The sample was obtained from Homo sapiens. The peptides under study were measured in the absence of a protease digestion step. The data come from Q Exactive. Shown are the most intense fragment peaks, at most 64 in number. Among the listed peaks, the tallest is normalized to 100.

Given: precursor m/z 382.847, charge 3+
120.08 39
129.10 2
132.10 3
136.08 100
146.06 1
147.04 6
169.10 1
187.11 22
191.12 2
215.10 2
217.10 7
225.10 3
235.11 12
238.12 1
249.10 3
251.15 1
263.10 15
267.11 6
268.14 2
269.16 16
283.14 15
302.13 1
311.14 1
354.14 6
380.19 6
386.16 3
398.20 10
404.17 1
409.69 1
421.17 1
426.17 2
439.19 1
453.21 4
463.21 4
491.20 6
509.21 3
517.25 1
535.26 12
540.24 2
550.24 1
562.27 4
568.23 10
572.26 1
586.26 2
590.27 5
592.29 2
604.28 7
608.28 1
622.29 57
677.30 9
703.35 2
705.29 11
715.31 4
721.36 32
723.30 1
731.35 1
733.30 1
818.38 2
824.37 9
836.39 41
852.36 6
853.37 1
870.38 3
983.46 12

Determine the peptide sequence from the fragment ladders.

The precursor sits at m/z 382.847 with charge 3+, so the neutral mass is 1145.519 Da.

y ions: C-terminus first, starting mass water plus a proton (19.018):
y1 132.10: +113.08 = L/I
y2 269.16: +137.06 = H
y3 398.20: +129.04 = E
y4 535.26: +137.06 = H
y5 622.29: +87.03 = S
y6 721.36: +99.07 = V
y7 836.39: +115.03 = D
y8 983.46: +147.07 = F
Subtracting the last y ion from MH+: 163.07 = Y

b ladder as read from the N-terminus, with a proton (1.007) as the base:
b2 311.14: +310.13 = a gap that could be F + Y
b3 426.17: +115.03 = D

Result: YFDVSHEHL, 1145.514 Da (calculated). The mass differences alone cannot distinguish L from I.

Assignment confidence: high, 99%
Ion assignments: y1 (132.10), y2 (269.16), y3 (398.20), y4 (535.26), y4++ (268.14), y5 (622.29), y6 (721.36), y7 (836.39), y8 (983.46), b2 (311.14), b3 (426.17), y2-H2O (251.15), y3-H2O (380.19), y4-H2O (517.25), y5-H2O (604.28), y6-H2O (703.35), y7-H2O (818.38), y7-H2O++ (409.69), a2 (283.14), int VS-H2O (169.10), int VS (187.11), int DV (215.10), int SH (225.10), int FD-CO (235.11), int HE-H2O (249.10), int FD (263.10), int HE (267.11), int DVS (302.13), int SHE (354.14), int DVSH (439.19), int VSHE (453.21), int SHEH (491.20), F immonium (120.08), Y immonium (136.08)